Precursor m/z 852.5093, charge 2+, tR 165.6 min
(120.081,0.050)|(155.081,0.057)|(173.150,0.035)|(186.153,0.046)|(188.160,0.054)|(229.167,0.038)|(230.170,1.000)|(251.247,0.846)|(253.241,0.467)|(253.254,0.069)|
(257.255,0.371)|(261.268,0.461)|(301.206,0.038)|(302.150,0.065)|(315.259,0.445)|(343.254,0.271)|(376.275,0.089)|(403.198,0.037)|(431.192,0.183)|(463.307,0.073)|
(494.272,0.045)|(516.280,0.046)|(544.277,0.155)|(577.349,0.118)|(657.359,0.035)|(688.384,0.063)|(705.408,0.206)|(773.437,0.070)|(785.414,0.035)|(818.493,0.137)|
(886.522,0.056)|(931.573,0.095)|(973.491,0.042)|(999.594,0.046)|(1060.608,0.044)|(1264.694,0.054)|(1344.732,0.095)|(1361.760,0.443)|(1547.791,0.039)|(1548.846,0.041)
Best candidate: (+229.16)-IPGFELIQNSK(+229.16), probability 0.99
Chemical formula: C73[13C]8H132N16[15N]2O21 | Intensity explained: 56% | Backbone bonds with an ion: 7 of 10 | Stretches of unproven order: P2-E5
Peak identities: y(1) = 376.275 | y(2) = 463.307 | y(3) = 577.349 | y(4) = 705.408 | y(5) = 818.493 | y(6) = 931.573 | y(10) = 1361.760 | b(1) = 343.254 | b(5) = 773.437 | b(6) = 886.522 | y(4)-NH3 = 688.384 | y(10)-NH3 = 1344.732 | a(1) = 315.259 | PGF internal = 302.150 | PGFE internal = 431.192 | PGFEL internal = 544.277 | PGFELI internal = 657.359 | imm(F) = 120.081 | whole tag = 230.170

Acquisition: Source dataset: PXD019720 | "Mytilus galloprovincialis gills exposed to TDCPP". Sample origin: Mytilus galloprovincialis. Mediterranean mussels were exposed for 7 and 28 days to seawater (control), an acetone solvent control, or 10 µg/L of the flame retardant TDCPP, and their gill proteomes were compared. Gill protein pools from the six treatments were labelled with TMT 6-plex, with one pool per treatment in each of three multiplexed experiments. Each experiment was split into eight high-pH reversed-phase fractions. Sample conditions: run type: fraction series; material: gills; mixed conditions: control, solvent control (acetone) and TDCPP 10 µg/L at 7 and 28 days; extract: high pH reversed-phase peptide fraction; fraction: fraction 7. Digest: trypsin. The measurements were made on LTQ Orbitrap Elite.